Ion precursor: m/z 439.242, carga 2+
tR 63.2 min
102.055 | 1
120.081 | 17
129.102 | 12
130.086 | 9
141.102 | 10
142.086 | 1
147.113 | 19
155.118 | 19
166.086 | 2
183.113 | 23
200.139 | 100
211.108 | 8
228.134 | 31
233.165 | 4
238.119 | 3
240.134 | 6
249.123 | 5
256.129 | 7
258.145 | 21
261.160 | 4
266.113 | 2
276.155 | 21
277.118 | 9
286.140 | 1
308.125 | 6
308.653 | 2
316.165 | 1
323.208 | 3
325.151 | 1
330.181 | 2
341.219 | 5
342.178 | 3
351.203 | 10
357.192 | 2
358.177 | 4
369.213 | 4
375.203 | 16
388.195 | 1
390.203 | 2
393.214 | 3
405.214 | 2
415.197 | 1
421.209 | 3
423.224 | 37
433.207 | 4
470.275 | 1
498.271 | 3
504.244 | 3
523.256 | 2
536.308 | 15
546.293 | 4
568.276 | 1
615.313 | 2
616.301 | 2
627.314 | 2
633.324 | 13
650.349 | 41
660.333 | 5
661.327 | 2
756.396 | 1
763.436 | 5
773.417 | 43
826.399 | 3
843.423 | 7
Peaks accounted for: 102.055 is immonium E, 120.081 is immonium F, 129.102 is y1-H2O, 130.086 is y1-NH3, 147.113 is y1, 200.139 is a2, 211.108 is b2-NH3, 228.134 is b2, 233.165 is int. LF-CO, 249.123 is int. FE-CO, 258.145 is y2-H2O, 261.160 is int. LF, 276.155 is y2, 277.118 is int. FE, 325.151 is b3-NH3, 341.219 is int. INL, 342.178 is b3, 375.203 is int. NLF, 390.203 is int. LFE, 405.214 is y3-H2O, 423.224 is y3, 504.244 is int. NLFE, 536.308 is y4, 633.324 is y5-NH3, 650.349 is y5, 763.436 is y6
Top candidate: NINLFEK
How sure: 99%
Lower-ranked matches: none in contention
Modified residues: none
Theoretical neutral mass: 876.4705 Da
Explained intensity: 67%
Backbone bonds with an ion: 6 of 6
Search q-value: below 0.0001
Precursor neutral mass: 876.469 Da
Order not fixed by the main ion series: none

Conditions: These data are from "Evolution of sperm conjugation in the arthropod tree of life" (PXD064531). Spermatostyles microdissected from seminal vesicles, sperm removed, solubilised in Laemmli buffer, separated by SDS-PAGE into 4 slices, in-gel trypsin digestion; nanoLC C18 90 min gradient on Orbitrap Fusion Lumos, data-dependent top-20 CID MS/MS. Recorded for this sample: organism: Cuerna striata; material: spermatostyles (pooled from several males); extract: SDS-PAGE gel slice, in-gel tryptic digest; fraction: gel slice 4. enzyme=trypsin. For these measurements the instrument was Orbitrap Fusion Lumos.